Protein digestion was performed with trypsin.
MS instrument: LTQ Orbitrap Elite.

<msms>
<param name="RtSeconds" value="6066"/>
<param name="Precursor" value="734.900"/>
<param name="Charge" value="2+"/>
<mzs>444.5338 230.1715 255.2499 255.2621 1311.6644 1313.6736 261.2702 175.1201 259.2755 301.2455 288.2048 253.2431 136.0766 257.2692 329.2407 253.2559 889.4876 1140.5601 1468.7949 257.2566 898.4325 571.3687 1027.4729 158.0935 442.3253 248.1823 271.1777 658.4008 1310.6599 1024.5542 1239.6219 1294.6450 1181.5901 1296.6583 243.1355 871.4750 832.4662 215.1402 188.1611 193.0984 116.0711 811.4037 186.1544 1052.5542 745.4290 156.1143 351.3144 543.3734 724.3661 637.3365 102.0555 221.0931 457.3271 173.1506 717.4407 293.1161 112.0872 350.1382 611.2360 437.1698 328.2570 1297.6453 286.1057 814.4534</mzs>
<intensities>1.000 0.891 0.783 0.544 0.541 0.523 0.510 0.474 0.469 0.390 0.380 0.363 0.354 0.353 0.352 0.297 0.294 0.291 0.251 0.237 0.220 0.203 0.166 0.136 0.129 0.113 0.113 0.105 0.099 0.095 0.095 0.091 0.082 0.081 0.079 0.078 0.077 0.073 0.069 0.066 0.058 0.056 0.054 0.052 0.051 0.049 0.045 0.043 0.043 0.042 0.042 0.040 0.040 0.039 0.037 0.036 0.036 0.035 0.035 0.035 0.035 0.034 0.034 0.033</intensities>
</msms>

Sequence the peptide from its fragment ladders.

Taking the precursor at m/z 734.900 with its charge of 2+, we get a neutral mass of 1467.785 Da.

y ions, from the C-terminus, starting at water plus a proton (19.018):
y1 175.1201: +156.1023 = R
y2 288.2048: +113.0847 = L/I
y 637.3365: +349.1317 = a gap consistent with W + Y
y 724.3661: +87.0296 = S
y 811.4037: +87.0376 = S
y 898.4325: +87.0288 = S
y 1027.4729: +129.0404 = E
y 1140.5601: +113.0872 = L/I
Delta (MH+ - last y): 328.23 = V with the terminal +229.16

Here is the b series, read from the N-terminus and starting from a proton (1.007):
b1 329.2407: +328.2334 = V with the terminal +229.16
b2 442.3253: +113.0846 = L/I
b3 571.3687: +129.0434 = E
b4 658.4008: +87.0321 = S
b5 745.4290: +87.0282 = S
b6 832.4662: +87.0372 = S
b7 889.4876: +57.0214 = G
b8 1052.5542: +163.0666 = Y
b9 1181.5901: +129.0359 = E
Spacing between the final b ion and MH+ minus water: 269.19 = a gap consistent with L/I + R

Match = [TMT6plex]-VIESSSGYELR, mass (calc.) = 1467.777 Da. Caveat: nothing in these steps tells L from I.

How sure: 0.99
What each peak is:
102.0555: Imm-E
112.0872: Imm-R-NH3
136.0766: Imm-Y
158.0935: y1-NH3
175.1201: y1
230.1715: cleaved tag
271.1777: y2-NH3
288.2048: y2
301.2455: a1
329.2407: b1
350.1382: int. GYE
437.1698: int. SGYE
442.3253: b2
543.3734: a3
571.3687: b3
637.3365: y5
658.4008: b4
717.4407: a5
724.3661: y6
745.4290: b5
811.4037: y7
814.4534: b6-H2O
832.4662: b6
871.4750: b7-H2O
889.4876: b7
898.4325: y8
1024.5542: a8
1027.4729: y9
1052.5542: b8
1140.5601: y10
1181.5901: b9
1468.7949: precursor